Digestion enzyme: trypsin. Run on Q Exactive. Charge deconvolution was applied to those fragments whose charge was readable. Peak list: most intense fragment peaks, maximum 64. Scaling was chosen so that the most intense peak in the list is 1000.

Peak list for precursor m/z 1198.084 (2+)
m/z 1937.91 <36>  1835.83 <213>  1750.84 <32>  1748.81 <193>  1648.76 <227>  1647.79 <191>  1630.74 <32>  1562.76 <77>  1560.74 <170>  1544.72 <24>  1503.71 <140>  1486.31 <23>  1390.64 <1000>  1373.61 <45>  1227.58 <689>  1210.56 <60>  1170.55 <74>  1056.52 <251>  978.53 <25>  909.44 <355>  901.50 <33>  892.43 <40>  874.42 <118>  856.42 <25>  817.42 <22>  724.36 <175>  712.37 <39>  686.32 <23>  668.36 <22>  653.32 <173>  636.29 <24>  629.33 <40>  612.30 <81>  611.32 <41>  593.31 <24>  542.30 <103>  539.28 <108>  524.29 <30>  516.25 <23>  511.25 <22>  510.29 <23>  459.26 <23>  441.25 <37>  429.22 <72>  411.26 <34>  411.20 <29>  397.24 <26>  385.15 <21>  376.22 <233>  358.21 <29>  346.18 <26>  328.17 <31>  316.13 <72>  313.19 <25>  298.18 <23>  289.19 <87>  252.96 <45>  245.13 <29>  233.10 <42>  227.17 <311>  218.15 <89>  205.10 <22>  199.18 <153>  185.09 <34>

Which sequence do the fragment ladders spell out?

A neutral mass of 2394.153 Da follows from the precursor at m/z 1198.084 with charge 2+.

y ladder from the C-terminus, baseline water + proton = 19.018:
y2 218.15: +199.13 = a gap, perhaps A + K
y3 289.19: +71.04 = A
y4 376.22: +87.03 = S
y5 539.28: +163.06 = Y
y6 653.32: +114.04 = N
y7 724.36: +71.04 = A
y9 909.44: +185.08 = a gap, perhaps A + N, or G + Q
y10 1056.52: +147.08 = F
y11 1170.55: +114.03 = N
y12 1227.58: +57.03 = G
y13 1390.64: +163.06 = Y
y14 1503.71: +113.07 = L/I
y15 1560.74: +57.03 = G
y16 1647.79: +87.05 = S
MH+ minus the last y ion: 747.37 = residues left unassigned

The b series goes from the N-terminus, and its starting value is a proton (1.007):
b2 227.17: +226.16 = perhaps L/I + L/I
b3 358.21: +131.04 = M
b4 459.26: +101.05 = T
b ion 892.43: +433.17 = residues left unassigned

Between the cleavages of b 459.26 and y 1647.79, by the precursor mass: 289.12 = residues left unassigned

Combined: [226.16 Da]MT[289.12 Da]SGLYGNF[185.08 Da]ANYSA[199.13 Da]. These steps give only the mass of each gap. L stands for leucine or isoleucine, which have the same mass.

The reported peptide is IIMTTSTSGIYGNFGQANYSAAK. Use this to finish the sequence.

226.16 = II (calculated 226.168)
289.12 = TST (calculated 289.127)
185.08 = GQ (calculated 185.080)
199.13 = AK (calculated 199.132)
Peptide mass: 2394.153 Da (calculated).

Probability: 0.99
Fragment annotation:
- 199.18: a2
- 205.10: internal MT-CO
- 218.15: y2
- 227.17: b2
- 233.10: internal MT
- 245.13: internal IM
- 289.19: y3
- 328.17: internal IMT-H2O
- 346.18: internal IMT
- 358.21: b3
- 376.22: y4
- 441.25: b4-H2O
- 459.26: b4
- 539.28: y5
- 542.30: b5-H2O
- 629.33: b6-H2O
- 636.29: y6-NH3
- 653.32: y6
- 724.36: y7
- 817.42: b8-H2O
- 874.42: b9-H2O
- 892.43: b9
- 909.44: y9
- 1056.52: y10
- 1170.55: y11
- 1210.56: y12-NH3
- 1227.58: y12
- 1373.61: y13-NH3
- 1390.64: y13
- 1503.71: y14
- 1560.74: y15
- 1630.74: y16-NH3
- 1647.79: y16
- 1748.81: y17
- 1835.83: y18